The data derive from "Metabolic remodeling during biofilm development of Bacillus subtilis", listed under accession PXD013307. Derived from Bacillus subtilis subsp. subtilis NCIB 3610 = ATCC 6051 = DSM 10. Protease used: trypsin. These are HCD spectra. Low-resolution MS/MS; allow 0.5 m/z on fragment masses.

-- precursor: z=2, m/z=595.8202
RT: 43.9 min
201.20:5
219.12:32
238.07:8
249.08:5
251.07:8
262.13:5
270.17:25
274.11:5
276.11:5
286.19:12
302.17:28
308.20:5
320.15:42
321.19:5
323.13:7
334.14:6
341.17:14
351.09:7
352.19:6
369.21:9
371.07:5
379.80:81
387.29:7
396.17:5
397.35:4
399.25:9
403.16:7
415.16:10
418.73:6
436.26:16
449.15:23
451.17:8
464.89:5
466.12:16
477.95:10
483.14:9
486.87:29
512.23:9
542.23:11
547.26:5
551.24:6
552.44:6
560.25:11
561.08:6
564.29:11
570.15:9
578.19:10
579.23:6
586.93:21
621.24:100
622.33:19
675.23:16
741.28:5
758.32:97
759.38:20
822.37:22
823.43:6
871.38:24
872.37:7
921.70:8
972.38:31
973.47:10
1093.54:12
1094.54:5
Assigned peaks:
451.17 y3 +FER
564.29 y4 +L
621.24 y5 +G
758.32 y6 +H
379.80 y6²⁺
871.38 y7 +L
436.26 y7²⁺
972.38 y8 +T
486.87 y8²⁺
560.25 y9²⁺ +F
219.12 b2 +AF
320.15 b3 +T
570.15 b5 +LH
547.26 y4-NH3
741.28 y6-NH3
551.24 y9-H2O²⁺
415.16 b4-H2O
542.23 a5
302.17 b3-H2O or y5-H2O²⁺
586.93 p-H2O²⁺
622.33 y5 13C
759.38 y6 13C
872.37 y7 13C
973.47 y8 13C
Peptide call: AFTLHGLFER
Estimated confidence: almost certain
Modified residues: none; Mass error: +1.2 ppm; Explained intensity: 64%; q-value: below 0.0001; From protein: Plipastatin synthase subunit A (ppsA, P39845); Location: 457-466; Order not shown by the fragments: F8-R10